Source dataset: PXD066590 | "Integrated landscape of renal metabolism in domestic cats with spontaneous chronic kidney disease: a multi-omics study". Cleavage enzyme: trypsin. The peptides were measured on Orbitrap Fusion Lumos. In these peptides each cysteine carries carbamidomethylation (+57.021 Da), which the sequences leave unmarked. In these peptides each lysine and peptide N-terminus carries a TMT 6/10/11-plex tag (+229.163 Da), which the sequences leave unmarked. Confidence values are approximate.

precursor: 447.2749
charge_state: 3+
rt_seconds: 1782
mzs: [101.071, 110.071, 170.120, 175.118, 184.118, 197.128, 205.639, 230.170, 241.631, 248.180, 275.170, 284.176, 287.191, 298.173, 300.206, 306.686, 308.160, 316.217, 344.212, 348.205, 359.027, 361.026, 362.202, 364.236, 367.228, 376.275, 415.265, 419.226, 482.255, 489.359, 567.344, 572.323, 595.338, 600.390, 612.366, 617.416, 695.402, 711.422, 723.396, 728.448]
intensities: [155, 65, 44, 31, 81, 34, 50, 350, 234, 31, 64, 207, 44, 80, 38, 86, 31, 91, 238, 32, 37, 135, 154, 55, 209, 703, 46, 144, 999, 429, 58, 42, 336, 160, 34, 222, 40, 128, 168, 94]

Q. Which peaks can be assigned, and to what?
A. 101.071 (imm(Q)) | 110.071 (imm(H)) | 184.118 (b1++) | 230.170 (cleaved tag) | 241.631 (b2++) | 298.173 (b3++) | 362.202 (b4++) | 367.228 (b1) | 376.275 (y1) | 482.255 (b2) | 489.359 (y2) | 567.344 (a3) | 595.338 (b3) | 600.390 (y3-NH3) | 617.416 (y3) | 695.402 (a4) | 723.396 (b4) | 728.448 (y4-NH3)

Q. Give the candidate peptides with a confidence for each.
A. HDLQQLK
Estimated probability: 99%

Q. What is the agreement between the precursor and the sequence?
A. Error +0.3 ppm vs. calculated m/z 447.2748.